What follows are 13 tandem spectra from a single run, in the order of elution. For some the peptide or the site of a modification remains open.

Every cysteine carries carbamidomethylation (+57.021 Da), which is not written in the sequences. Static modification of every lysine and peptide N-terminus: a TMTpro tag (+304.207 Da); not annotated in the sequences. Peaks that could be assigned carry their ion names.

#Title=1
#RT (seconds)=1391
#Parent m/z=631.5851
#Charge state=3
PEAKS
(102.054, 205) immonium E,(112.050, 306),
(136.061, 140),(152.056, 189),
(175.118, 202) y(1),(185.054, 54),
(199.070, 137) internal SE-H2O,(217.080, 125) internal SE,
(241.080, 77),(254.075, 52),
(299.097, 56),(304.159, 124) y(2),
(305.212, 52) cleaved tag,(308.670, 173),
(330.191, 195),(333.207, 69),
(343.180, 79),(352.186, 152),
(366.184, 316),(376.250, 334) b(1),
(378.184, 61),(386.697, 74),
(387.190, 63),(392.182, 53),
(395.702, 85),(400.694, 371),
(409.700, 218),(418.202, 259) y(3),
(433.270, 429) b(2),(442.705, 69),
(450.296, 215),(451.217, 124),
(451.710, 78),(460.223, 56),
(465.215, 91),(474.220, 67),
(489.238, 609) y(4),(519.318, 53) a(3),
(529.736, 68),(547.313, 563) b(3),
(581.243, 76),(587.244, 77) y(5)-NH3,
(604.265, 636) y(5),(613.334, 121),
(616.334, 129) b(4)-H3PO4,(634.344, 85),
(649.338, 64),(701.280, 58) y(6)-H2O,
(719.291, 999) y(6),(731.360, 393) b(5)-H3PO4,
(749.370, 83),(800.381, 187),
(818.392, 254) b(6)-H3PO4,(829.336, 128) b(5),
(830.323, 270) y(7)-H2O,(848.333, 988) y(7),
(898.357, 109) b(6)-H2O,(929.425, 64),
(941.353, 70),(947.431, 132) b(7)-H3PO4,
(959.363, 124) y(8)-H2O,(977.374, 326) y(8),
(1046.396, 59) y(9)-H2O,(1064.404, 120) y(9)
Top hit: AGNS[Phospho]DSEEDDANER
ID confidence: 90%
Other contenders: AGNSDS[Phospho]EEDDANER (confidence 5%)
The site of the modification is ambiguous.
Backbone bonds with an ion: 12 of 13
Order not shown by the fragments: S4-D5

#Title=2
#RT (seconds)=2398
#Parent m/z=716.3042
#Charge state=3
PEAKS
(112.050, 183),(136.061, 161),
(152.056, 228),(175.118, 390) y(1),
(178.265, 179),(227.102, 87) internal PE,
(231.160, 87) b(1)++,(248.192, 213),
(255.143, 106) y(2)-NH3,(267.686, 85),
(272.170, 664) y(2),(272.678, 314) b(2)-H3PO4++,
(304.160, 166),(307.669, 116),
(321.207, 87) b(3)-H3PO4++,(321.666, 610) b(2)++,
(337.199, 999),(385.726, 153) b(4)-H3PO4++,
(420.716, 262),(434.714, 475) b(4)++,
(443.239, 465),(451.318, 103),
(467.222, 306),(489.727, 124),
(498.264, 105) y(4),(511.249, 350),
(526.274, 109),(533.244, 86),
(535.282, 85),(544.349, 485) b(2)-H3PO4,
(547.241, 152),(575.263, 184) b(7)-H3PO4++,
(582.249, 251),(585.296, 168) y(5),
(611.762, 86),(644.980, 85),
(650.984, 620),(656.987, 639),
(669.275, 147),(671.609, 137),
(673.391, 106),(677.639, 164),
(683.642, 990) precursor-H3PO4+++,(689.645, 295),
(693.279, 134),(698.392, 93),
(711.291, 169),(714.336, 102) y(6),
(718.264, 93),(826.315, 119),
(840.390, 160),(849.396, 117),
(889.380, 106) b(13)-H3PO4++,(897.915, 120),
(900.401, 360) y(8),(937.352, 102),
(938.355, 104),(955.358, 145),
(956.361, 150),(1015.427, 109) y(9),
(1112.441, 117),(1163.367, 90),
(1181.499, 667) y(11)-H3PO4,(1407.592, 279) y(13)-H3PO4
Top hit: RT[Phospho]PEPS[Phospho]DGEESPEPR
ID confidence: 99%
Other contenders: -
Backbone bonds with an ion: 10 of 14
Order not shown by the fragments: P3-E4, P5-S6, G8-E9, P12-E13

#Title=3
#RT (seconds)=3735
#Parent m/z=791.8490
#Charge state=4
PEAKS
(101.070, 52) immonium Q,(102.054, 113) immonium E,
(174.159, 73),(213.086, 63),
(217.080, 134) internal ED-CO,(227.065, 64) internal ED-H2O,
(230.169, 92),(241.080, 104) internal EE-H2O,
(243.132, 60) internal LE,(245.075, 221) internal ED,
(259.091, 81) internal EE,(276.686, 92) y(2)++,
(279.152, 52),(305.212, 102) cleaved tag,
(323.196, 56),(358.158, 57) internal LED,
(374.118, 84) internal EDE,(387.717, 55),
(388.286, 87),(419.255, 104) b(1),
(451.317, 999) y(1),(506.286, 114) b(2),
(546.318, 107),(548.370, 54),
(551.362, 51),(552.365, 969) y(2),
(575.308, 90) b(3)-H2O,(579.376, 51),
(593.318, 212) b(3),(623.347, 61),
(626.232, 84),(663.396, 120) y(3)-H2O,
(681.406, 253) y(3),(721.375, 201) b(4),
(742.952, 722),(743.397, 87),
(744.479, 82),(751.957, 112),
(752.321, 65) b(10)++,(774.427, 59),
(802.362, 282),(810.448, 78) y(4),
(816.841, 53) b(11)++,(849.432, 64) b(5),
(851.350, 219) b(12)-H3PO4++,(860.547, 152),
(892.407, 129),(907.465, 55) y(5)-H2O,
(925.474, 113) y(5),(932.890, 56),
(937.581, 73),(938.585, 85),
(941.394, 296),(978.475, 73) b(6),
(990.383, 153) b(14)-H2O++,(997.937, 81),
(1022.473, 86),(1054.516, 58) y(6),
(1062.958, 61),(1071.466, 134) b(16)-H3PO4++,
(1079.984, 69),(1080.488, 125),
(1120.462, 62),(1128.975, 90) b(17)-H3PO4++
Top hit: NSSQQEDS[Phospho]SRES[Phospho]PTLEDEETK
ID confidence: 50%
Other contenders: NSSQQEDSS[Phospho]RES[Phospho]PTLEDEETK (confidence 40%)
The site of the modification is ambiguous.

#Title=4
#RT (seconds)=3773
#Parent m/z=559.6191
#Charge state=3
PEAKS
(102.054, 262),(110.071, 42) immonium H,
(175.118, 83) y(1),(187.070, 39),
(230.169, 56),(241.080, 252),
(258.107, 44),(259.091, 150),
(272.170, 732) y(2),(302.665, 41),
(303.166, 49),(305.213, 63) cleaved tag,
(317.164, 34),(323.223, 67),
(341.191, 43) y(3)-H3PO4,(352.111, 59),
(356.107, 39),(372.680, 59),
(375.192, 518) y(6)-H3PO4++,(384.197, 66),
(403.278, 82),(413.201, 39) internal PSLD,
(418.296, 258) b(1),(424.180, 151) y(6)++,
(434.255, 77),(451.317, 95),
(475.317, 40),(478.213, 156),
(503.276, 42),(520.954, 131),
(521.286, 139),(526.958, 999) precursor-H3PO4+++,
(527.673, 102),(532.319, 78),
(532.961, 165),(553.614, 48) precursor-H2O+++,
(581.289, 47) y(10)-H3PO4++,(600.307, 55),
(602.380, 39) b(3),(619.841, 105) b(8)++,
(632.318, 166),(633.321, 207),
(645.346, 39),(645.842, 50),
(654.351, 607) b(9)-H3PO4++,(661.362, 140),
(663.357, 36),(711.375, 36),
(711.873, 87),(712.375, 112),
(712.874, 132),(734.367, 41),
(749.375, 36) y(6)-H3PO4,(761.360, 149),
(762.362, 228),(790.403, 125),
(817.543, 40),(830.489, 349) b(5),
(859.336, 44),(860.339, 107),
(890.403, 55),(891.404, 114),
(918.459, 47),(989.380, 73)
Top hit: LPSLDHRDS[Phospho]PR
ID confidence: 99%
Other contenders: -
Backbone bonds with an ion: 6 of 10
Order not shown by the fragments: P2-S3, L4-D5, H6-D8

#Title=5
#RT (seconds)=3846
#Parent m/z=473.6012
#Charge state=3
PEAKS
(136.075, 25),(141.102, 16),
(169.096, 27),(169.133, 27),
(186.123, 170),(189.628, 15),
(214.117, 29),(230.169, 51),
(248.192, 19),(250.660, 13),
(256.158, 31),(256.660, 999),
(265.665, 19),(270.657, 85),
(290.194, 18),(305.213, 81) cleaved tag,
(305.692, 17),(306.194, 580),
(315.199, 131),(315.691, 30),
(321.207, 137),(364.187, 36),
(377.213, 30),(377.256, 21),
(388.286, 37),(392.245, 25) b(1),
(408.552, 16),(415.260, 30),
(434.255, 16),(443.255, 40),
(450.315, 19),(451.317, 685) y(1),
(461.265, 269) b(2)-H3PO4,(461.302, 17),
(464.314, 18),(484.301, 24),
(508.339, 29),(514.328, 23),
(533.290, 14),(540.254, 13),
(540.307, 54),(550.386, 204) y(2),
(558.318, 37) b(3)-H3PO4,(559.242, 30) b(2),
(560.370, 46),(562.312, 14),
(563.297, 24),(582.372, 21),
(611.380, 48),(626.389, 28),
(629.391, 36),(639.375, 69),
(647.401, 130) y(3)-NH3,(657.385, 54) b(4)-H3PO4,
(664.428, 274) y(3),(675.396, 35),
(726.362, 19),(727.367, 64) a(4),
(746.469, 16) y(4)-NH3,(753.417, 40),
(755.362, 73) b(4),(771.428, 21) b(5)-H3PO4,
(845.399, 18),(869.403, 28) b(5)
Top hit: SS[Phospho]PVNVK
ID confidence: 98%
Other contenders: -
Backbone bonds with an ion: 5 of 6
Order not shown by the fragments: P3-V4

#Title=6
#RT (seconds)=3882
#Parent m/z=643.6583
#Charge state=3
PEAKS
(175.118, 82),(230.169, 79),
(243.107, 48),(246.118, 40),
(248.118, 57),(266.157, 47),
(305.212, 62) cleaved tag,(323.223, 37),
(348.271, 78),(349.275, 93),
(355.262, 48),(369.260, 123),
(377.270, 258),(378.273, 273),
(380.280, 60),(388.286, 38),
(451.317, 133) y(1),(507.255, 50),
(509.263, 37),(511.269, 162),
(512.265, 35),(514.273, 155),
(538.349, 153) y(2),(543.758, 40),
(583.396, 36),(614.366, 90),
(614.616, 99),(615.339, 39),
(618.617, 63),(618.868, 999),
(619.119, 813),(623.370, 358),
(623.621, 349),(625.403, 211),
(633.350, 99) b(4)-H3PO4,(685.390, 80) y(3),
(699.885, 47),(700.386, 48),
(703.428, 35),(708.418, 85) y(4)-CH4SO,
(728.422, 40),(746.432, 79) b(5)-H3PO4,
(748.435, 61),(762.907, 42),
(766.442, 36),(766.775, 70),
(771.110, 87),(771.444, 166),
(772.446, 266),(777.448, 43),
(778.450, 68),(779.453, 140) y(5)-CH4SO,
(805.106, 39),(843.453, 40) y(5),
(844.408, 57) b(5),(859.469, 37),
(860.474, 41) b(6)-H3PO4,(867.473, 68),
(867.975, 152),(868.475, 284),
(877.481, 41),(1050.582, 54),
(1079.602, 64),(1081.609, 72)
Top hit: TSS[Phospho]AINQASM[Oxidation]SK
ID confidence: 55%
Other contenders: TS[Phospho]SAINQASM[Oxidation]SK (confidence 30%); something unlisted (confidence 15%)
The site of the modification is ambiguous.

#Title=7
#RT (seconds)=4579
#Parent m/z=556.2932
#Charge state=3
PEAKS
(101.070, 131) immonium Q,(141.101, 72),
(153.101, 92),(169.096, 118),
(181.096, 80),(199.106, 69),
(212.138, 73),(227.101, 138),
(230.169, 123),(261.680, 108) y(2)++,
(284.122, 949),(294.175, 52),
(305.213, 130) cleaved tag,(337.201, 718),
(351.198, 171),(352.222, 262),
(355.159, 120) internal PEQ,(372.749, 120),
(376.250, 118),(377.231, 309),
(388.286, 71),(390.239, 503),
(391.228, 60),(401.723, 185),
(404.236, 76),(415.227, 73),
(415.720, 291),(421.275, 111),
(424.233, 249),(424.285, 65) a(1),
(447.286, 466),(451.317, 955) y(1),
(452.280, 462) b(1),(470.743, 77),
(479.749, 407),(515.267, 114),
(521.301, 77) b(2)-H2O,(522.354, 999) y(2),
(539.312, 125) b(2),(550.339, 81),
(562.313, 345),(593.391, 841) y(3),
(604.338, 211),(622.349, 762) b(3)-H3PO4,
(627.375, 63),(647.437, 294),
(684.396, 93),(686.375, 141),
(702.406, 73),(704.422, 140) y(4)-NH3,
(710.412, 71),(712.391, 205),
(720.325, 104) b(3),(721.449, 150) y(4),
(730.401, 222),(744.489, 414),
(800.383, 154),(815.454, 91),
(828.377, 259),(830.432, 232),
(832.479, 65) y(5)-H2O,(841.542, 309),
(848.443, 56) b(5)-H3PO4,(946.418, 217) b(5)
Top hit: FST[Phospho]PEQAAK
ID confidence: 98%
Other contenders: -
Backbone bonds with an ion: 7 of 8
Order not shown by the fragments: P4-E5

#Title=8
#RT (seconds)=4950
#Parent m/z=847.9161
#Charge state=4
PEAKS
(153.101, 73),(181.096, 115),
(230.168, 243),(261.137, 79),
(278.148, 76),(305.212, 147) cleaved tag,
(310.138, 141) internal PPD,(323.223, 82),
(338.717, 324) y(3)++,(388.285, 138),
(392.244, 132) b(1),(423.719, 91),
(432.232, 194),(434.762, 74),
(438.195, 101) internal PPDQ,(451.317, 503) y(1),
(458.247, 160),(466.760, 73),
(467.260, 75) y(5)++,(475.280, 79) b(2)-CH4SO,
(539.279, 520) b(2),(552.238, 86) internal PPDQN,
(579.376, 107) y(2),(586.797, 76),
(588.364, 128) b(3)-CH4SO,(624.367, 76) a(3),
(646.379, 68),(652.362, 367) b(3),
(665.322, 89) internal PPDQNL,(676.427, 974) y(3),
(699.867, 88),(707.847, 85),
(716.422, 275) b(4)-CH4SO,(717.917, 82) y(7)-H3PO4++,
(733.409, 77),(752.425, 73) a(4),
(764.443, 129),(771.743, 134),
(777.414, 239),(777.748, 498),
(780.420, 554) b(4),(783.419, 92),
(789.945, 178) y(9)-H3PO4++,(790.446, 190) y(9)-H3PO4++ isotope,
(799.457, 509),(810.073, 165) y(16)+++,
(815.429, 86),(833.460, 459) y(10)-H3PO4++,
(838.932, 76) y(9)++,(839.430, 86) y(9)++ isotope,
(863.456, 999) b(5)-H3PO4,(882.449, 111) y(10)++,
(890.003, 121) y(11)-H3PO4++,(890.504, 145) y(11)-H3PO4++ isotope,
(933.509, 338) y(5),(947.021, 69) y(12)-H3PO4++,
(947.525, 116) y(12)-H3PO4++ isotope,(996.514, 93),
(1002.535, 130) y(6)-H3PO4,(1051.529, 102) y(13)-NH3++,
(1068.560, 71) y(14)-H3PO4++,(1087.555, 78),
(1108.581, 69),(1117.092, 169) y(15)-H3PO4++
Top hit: SM[Oxidation]LQT[Phospho]PPDQNLSGSKS[Phospho]PCPQK
ID confidence: 98%
Other contenders: -
Backbone bonds with an ion: 11 of 20
Order not shown by the fragments: P6-L11, G13-S16, P17-C18

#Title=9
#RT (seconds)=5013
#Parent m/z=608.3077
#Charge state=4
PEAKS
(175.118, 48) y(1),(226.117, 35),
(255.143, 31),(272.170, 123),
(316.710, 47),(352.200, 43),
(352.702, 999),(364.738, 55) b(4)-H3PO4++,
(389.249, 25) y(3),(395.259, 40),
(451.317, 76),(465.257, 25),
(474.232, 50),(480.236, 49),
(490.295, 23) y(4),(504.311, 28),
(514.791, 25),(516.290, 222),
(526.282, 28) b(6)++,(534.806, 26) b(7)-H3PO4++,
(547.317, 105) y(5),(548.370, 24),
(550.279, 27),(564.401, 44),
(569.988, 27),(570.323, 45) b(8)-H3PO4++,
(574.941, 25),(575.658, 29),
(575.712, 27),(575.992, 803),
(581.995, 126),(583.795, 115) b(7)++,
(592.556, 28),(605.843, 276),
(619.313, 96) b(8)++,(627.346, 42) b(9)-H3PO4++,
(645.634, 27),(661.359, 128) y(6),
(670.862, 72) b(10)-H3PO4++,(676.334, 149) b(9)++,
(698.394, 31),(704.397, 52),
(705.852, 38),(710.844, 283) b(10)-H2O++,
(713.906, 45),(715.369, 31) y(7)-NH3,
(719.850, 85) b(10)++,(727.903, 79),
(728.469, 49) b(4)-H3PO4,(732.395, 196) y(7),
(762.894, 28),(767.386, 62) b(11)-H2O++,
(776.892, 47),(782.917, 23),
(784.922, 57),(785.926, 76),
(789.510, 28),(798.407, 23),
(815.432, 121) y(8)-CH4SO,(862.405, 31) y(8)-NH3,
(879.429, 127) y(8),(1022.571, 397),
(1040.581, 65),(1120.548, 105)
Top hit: VRVS[Phospho]PQDANSLM[Oxidation]ANGTLTR
ID confidence: 95%
Other contenders: -
Backbone bonds with an ion: 12 of 18
Order not shown by the fragments: V1-Q6, L17-T18

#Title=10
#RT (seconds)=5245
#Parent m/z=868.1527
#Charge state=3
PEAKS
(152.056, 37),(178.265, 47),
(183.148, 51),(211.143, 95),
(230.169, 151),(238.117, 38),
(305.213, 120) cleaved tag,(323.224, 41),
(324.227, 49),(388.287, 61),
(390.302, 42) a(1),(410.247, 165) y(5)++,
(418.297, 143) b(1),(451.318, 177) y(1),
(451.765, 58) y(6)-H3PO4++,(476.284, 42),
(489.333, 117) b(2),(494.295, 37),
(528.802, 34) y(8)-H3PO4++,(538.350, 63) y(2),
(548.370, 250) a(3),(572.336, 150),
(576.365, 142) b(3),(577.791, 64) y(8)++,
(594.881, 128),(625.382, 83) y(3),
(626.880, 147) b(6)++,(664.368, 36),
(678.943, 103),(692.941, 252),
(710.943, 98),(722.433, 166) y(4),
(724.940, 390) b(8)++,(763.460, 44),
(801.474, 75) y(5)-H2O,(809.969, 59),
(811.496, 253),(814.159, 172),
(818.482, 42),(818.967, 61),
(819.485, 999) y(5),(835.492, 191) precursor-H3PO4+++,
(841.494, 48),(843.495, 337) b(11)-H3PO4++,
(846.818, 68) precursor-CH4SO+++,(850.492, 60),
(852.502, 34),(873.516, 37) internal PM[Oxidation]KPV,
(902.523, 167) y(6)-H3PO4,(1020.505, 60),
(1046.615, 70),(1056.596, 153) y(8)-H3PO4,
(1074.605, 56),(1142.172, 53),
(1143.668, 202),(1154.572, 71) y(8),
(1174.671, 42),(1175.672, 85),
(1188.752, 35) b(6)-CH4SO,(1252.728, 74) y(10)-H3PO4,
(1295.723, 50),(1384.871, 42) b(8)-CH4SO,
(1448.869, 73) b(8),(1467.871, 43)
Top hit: LASPM[Oxidation]KPVPGT[Phospho]PPSSK
ID confidence: 99%
Other contenders: -
Backbone bonds with an ion: 10 of 15
Order not shown by the fragments: P4-K6, P7-V8, P9-T11

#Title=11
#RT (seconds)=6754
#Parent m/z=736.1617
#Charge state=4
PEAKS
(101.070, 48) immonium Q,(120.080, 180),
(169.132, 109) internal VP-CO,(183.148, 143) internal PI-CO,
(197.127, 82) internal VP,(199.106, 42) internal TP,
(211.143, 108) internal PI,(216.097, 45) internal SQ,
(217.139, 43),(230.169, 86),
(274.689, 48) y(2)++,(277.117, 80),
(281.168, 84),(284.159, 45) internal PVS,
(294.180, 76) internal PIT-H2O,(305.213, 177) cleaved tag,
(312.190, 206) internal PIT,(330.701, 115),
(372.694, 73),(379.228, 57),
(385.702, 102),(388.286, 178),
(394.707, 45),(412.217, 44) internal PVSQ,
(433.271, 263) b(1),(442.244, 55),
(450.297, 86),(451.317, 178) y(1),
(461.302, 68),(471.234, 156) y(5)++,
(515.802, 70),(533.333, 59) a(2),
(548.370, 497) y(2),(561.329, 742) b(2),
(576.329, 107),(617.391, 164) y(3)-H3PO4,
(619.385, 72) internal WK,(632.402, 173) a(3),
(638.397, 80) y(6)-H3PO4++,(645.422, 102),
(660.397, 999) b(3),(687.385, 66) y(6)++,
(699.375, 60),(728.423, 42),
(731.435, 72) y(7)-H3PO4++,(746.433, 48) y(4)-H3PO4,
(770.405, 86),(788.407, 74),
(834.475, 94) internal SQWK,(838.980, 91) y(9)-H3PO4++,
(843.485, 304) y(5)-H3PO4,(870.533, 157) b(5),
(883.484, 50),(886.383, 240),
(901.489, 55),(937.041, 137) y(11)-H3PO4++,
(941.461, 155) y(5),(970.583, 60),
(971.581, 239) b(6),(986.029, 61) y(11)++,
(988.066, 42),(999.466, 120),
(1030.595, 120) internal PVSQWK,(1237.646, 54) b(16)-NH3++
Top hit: QQVPITPVSQWKPES[Phospho]PK
ID confidence: 99%
Other contenders: -
Backbone bonds with an ion: 9 of 16
Order not shown by the fragments: P4-I5, P7-W11, P13-S15

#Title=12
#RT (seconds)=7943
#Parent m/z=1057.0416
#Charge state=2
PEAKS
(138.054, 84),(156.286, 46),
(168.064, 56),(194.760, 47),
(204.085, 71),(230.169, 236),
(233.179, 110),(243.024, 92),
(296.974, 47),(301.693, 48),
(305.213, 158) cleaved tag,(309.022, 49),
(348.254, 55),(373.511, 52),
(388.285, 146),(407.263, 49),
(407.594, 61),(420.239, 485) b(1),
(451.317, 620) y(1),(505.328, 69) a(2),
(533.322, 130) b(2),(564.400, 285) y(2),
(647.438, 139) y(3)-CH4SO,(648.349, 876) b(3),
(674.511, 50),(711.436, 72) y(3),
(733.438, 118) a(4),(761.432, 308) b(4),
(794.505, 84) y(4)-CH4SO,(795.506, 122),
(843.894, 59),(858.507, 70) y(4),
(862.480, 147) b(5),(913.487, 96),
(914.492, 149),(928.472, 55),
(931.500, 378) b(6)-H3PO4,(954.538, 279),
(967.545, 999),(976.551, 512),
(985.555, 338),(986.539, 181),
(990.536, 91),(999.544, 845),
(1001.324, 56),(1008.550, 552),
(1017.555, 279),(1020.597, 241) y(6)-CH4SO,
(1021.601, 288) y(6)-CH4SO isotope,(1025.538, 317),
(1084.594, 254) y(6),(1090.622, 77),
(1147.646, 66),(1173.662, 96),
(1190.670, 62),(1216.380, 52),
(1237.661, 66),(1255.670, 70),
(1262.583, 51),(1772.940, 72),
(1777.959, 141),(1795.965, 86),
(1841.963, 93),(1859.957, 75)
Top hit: DIDITS[Phospho]PEFM[Oxidation]IK
ID confidence: 99%
Other contenders: -
Backbone bonds with an ion: 10 of 11
Order not shown by the fragments: P7-E8

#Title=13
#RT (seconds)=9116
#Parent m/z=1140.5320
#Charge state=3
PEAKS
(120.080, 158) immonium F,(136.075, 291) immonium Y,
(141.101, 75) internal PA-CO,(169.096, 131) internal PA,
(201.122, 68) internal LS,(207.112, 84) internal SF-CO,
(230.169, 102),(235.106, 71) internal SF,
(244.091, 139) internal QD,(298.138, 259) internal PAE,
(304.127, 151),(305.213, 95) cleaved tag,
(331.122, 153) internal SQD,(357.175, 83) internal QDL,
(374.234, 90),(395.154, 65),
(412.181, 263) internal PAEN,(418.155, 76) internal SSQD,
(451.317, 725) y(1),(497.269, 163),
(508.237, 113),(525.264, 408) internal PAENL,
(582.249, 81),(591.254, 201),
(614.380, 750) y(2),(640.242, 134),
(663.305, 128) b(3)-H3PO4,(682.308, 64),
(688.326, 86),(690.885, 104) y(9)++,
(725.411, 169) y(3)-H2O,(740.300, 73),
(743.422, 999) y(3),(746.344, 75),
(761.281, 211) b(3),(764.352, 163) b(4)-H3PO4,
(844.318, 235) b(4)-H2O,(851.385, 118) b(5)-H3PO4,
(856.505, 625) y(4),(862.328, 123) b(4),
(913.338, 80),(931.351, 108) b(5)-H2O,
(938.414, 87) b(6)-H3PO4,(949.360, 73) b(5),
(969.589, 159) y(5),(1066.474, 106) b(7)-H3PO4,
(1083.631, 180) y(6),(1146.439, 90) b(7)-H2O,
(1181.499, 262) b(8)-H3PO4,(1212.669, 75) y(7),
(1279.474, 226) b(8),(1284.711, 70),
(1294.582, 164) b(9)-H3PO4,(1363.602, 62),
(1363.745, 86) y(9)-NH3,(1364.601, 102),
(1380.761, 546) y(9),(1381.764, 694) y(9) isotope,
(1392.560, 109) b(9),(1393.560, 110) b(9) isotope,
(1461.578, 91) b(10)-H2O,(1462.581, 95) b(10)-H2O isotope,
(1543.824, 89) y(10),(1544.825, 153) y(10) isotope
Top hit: S[Phospho]CETSSQDLSFSYYPAENLIEYK
ID confidence: 99%
Other contenders: -
Backbone bonds with an ion: 14 of 22
Order not shown by the fragments: S1-E3, S6-D8, S10-Y13, P15-A16

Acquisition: The sample: fraction: 1. Proteolysis: trypsin. MS/MS fragmentation: HCD.